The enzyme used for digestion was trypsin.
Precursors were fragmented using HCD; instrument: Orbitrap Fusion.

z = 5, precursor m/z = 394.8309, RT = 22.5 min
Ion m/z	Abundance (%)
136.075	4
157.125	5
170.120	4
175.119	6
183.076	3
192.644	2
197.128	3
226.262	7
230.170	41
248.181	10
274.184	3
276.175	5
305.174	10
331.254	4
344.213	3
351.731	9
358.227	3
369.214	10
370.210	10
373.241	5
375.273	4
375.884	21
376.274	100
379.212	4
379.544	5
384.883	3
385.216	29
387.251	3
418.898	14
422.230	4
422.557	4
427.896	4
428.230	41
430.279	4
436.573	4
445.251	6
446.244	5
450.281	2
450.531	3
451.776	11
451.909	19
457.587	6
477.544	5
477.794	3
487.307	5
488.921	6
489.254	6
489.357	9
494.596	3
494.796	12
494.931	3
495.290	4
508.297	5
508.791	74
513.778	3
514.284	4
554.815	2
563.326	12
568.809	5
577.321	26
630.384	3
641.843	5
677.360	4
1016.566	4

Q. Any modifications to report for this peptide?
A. Yes, this peptide carries a TMT 6/10/11-plex tag on the N-terminus, a TMT 6/10/11-plex tag on K1 and a TMT 6/10/11-plex tag on K11.

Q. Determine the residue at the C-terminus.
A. Lysine, i.e. K.

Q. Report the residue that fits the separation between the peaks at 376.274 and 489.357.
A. The gap comes to 113.083. The residue that fits is leucine or isoleucine (L/I), residue mass 113.084.

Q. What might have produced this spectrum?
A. (tmt)-K(tmt)DAENHEAQLK(tmt)
Match probability: 99%
Next best: none found

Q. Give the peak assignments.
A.
| m/z | ion |
|---|---|
| 230.17 | tag ion |
| 351.73 | b2 2+ |
| 376.27 | y1 |
| 385.22 | b6 3+ |
| 387.25 | b3 2+ |
| 428.23 | b7 3+ |
| 451.91 | b8 3+ |
| 489.36 | y2 |
| 494.60 | b9 3+ |
| 494.93 | b9 3+ M+1 |
| 508.79 | b5 2+ |
| 568.81 | b6-NH3 2+ |
| 577.32 | b6 2+ |
| 641.84 | b7 2+ |
| 677.36 | b8 2+ |

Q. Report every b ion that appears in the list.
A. b2, b3, b5, b6, b7, b8 and b9.

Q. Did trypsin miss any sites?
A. 1 (after K1).